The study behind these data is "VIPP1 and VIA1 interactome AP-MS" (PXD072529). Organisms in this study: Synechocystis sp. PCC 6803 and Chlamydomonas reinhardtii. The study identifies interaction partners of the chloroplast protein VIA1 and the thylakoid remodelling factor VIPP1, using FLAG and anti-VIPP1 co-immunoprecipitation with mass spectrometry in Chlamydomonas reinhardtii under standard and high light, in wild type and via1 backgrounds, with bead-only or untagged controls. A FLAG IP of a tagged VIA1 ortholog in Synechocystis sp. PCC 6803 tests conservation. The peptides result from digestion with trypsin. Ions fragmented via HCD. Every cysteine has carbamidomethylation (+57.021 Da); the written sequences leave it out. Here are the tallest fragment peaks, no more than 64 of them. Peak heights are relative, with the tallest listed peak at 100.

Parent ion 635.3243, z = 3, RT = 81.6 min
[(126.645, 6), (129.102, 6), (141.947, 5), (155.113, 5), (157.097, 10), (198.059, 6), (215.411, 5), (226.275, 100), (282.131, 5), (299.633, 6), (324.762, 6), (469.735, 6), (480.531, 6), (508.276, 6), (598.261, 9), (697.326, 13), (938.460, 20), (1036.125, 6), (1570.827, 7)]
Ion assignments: 508.276 -> y4+ | 938.460 -> y8+ | 469.735 -> y8++ | 157.097 -> b2+ +GV | 129.102 -> a2+ | 598.261 -> internal-PAEYH | 697.326 -> internal-PAEYHV
Suggested sequence: GVLPAEYHVPAFDPTYK
Probability correct: 60%
Lower-ranked matches: none in contention